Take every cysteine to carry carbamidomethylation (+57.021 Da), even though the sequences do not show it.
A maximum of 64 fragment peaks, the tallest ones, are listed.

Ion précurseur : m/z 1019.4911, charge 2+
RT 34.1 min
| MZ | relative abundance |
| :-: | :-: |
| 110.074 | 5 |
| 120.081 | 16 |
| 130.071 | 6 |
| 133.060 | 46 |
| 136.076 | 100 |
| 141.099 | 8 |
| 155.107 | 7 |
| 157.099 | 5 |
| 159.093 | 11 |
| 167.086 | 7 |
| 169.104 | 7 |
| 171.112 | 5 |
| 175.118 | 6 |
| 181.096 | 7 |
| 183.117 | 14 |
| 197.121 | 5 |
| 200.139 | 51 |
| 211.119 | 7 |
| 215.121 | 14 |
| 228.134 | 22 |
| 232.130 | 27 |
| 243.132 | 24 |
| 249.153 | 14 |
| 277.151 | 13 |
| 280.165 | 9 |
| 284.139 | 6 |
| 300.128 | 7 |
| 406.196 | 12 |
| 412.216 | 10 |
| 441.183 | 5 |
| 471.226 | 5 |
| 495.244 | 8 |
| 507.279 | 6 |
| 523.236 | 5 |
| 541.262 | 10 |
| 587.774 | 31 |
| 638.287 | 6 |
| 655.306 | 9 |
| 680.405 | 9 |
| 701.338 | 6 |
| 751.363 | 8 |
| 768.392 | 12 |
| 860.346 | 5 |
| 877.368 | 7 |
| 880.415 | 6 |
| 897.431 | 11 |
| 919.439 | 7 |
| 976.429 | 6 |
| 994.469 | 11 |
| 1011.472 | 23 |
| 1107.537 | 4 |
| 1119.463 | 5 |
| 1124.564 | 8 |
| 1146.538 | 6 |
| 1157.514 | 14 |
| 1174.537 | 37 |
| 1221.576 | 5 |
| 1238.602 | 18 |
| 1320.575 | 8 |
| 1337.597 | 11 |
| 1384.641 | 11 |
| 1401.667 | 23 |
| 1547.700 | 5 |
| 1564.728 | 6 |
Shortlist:
1) NIPTVNENLENYYLEVN 95%
Modified residues: none
Formula: C90H136N22O32
Mass error: -0.7 ppm
Intensity explained: 50%
Backbone bonds with an ion: 8 of 16
Source protein: Lumican (LUM, P51884)
Cleavage: one end was not made by the enzyme
Peak assignments: y1+ at 133.060, immonium Y at 136.076, a2+ at 200.139, b2+ at 228.134, y2+ at 232.130, internal-LE at 243.132, internal-YLE at 406.196, internal-PTVN at 412.216, internal-PTVNE at 541.262, internal-PTVNEN at 655.306, b7-NH3+ at 751.363, b7+ at 768.392, b10-NH3+ at 1107.537, b10+ at 1124.564, b11-NH3+ at 1221.576, b11+ at 1238.602, b12-NH3+ at 1384.641, b12+ at 1401.667, b13-NH3+ at 1547.700, b13+ at 1564.728

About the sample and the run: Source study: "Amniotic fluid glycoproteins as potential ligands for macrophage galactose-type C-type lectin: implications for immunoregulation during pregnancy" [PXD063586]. Source species: Homo sapiens. Digestion enzyme: trypsin. Spectrometer: Orbitrap Exploris 480.